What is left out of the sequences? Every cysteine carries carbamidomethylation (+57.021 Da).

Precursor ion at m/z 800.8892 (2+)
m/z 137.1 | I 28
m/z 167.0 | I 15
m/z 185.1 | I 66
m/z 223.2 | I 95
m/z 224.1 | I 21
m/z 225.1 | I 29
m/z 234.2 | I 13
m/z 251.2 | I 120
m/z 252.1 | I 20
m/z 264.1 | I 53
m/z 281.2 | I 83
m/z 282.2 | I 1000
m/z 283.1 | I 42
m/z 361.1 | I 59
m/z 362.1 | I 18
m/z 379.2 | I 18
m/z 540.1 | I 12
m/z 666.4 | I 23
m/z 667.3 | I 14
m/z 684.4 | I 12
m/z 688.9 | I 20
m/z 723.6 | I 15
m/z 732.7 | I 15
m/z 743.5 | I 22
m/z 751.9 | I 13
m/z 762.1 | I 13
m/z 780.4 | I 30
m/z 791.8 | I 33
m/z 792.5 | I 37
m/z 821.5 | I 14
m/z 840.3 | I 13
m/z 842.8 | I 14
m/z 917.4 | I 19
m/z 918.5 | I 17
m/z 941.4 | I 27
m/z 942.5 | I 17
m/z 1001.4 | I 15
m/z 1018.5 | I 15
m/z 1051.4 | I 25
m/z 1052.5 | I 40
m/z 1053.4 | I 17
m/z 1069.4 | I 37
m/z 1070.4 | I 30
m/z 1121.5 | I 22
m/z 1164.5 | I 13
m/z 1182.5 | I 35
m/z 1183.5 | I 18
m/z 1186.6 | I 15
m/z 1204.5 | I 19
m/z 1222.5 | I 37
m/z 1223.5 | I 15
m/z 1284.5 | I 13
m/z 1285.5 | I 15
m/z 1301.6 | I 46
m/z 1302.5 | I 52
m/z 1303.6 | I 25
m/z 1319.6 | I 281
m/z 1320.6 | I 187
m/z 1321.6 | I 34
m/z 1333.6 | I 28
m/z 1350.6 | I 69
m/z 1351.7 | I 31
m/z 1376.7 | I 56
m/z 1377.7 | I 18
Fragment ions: y1 +R(+10.01) = 185.1 | y2 +P = 282.2 | y6 = 684.4 | y10 = 1121.5 | y11 +T = 1222.5 | y12 +Q = 1350.6 | b2 +HL = 251.2 | b7 = 780.4 | b9 +HT = 1018.5 | b12 +SVD = 1319.6 | y2-18 = 264.1 | y12-17 = 1333.6 | b3-18 = 361.1 | b12-18 = 1301.6 | b12-17 = 1302.5 | a2 = 223.2 | precursor-18(2+) = 791.8 | b3-18 M+1 = 362.1 | y11 M+1 = 1223.5 | b12-17 M+1 = 1303.6 | b12 M+1 = 1320.6 | y12 M+1 = 1351.7
Proposed sequence: HLQTGENHTSVDPR(+10.01)
Match confidence: 99%
Calculated mass: 1599.7629 Da; Precursor error: +0.6 ppm; Explained intensity: 70%; Cleavages seen: 8 of 13; From protein: Pre-mRNA-processing factor 6 (PRPF6, O94906); Protein positions: 190-203

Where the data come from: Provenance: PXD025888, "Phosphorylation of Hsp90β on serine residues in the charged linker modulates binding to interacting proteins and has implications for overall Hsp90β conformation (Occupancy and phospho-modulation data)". The sample under study is from Homo sapiens. The spectra were recorded on Orbitrap Fusion. Low-resolution MS/MS; allow 0.5 m/z on fragment masses.